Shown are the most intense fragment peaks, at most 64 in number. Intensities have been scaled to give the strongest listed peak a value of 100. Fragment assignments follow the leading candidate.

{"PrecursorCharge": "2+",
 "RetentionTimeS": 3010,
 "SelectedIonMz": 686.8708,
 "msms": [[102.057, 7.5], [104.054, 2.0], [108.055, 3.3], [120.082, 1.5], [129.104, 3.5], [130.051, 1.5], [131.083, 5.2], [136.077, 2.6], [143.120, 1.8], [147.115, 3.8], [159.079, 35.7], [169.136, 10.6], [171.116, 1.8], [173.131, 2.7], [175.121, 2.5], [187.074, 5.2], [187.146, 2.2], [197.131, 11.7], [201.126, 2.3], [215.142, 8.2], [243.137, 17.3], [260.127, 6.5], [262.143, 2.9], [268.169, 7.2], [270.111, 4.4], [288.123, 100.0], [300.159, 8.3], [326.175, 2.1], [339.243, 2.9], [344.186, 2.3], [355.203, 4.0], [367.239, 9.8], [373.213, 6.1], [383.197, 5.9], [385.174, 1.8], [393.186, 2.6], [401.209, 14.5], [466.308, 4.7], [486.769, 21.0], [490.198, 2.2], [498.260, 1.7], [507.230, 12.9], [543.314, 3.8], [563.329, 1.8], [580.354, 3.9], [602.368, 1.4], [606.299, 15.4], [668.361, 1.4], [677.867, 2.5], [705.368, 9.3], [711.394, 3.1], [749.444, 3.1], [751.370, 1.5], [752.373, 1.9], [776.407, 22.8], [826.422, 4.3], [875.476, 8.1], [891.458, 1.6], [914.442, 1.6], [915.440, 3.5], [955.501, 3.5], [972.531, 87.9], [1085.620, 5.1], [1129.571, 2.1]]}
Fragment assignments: E immonium (102.06); M immonium (104.05); y1-H2O (129.10); a2 (131.08); int. VA-CO (143.12); y1 (147.12); b2 (159.08); int. PV-CO (169.14); int. VA (171.12); int. GE (187.07); int. PV (197.13); int. EL-CO (215.14); int. EL (243.14); a3 (260.13); y2 (262.14); int. PVA (268.17); b3-H2O (270.11); b3 (288.12); int. GEL (300.16); y6-H2O(2+) (344.19); int. PVAV (367.24); a4 (373.21); b4-H2O (383.20); y3 (393.19); b4 (401.21); int. PVAVV (466.31); y9(2+) (486.77); y4-NH3 (490.20); b5 (498.26); y4 (507.23); y10(2+) (543.31); int. PVAVVN (580.35); y5 (606.30); prec-H2O(2+) (677.87); y6 (705.37); y7 (776.41); y8 (875.48); y9-NH3 (955.50); y9 (972.53); y10 (1085.62)
Candidate: TGELPVAVVNMDK (near certain)
Modifications: none
Intensity explained: 90%
From protein: YhgE/Pip domain-containing protein (RAK27_01965, A0AAW9K0X0)
Position in protein: 48-60

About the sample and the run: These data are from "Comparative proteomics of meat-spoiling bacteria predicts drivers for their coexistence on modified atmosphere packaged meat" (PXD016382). Experimental condition: material: bacterial cells; medium: meat simulation medium; time: exponential growth phase. Digestion enzyme: trypsin. How were the spectra acquired? On Q Exactive HF-X, using HCD.